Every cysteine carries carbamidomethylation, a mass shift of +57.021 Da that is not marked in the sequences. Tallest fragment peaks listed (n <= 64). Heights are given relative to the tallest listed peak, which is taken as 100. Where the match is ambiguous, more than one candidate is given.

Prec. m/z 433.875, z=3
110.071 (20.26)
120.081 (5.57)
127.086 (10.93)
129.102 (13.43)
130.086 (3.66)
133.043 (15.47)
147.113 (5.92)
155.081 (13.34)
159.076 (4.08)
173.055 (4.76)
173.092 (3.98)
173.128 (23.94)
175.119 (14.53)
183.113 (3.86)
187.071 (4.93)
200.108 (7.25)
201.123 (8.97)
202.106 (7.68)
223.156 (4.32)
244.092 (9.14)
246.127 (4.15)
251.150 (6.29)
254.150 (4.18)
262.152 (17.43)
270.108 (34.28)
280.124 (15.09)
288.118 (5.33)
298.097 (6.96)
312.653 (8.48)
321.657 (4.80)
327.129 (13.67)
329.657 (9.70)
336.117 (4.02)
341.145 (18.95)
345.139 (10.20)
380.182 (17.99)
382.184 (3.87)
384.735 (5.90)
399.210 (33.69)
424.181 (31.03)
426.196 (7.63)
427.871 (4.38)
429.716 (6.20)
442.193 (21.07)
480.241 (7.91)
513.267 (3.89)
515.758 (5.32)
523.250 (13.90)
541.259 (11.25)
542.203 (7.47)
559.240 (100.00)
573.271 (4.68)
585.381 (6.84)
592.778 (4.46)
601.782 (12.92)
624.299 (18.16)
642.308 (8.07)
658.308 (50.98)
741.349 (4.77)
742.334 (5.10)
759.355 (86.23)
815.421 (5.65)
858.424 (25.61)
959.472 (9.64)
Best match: PGDATVTVCHSR
Estimated probability: 99%
Mods: only the fixed ones | Chemical formula: C52H86N18O19S | Matched intensity: 86% | Cleavages seen: 11 of 11 | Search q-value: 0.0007 | Residues the ladder does not order: none
Annotation: 175.119 y1 | 262.152 y2 | 399.210 y3 | 200.108 y3++ | 559.240 y4 | 280.124 y4++ | 658.308 y5 | 329.657 y5++ | 759.355 y6 | 380.182 y6++ | 858.424 y7 | 429.716 y7++ | 959.472 y8 | 480.241 y8++ | 515.758 y9++ | 573.271 y10++ | 601.782 y11++ | 155.081 b2 | 270.108 b3 | 341.145 b4 | 442.193 b5 | 541.259 b6 | 642.308 b7 | 382.184 y3-NH3 | 741.349 y6-H2O | 742.334 y6-NH3 | 592.778 y11-H2O++ | 424.181 b5-H2O | 523.250 b6-H2O | 624.299 b7-H2O | 127.086 a2 | 513.267 a6 | 427.871 parent-H2O+++ | 159.076 internal DA-CO | 173.055 internal GD | 173.092 internal AT | 173.128 internal TV-CO | 183.113 internal TV-H2O | 187.071 internal DA | 201.123 internal TV | 244.092 internal GDA | 288.118 internal DAT | 298.097 internal CH | 345.139 internal GDAT | 110.071 Imm-H | 133.043 Imm-C(cam)

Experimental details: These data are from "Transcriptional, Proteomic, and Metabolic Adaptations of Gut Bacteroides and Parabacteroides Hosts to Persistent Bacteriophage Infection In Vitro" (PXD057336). Peptides were generated by digestion with trypsin. The instrument was Orbitrap Exploris 480, and the fragmentation method was HCD.